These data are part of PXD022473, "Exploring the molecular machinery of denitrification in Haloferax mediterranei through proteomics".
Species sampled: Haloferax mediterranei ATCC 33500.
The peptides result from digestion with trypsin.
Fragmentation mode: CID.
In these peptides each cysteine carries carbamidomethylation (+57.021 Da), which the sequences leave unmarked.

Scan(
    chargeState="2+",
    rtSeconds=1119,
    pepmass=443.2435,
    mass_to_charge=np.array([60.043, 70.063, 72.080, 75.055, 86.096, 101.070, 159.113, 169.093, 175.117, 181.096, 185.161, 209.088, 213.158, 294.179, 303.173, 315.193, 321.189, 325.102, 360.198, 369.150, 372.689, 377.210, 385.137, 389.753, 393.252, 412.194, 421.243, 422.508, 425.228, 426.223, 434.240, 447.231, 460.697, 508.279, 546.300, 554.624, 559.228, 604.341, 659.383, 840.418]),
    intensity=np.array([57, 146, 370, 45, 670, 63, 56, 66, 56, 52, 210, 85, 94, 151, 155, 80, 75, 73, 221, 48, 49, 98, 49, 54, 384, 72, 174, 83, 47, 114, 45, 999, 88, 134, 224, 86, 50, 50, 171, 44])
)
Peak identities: 175.117 y1+ +R; 303.173 y2+ +Q; 360.198 y3+ +G; 447.231 y4+ +S; 546.300 y5+ +V; 659.383 y6+ +L; 321.189 y6-H2O++; 209.088 b2-H2O+; 421.243 b4-H2O+; 508.279 b5-H2O+; 434.240 p-H2O++; 213.158 internal LV; 70.063 immonium P; 72.080 immonium V; 86.096 immonium L/I; 101.070 immonium Q
Top hit: EPLVSGQR
Estimated probability: 99%
Error: +1.0 ppm; Share of listed intensity explained: 64%; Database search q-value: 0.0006; Precursor neutral mass: 884.472 Da; Order taken from the database: E1-P2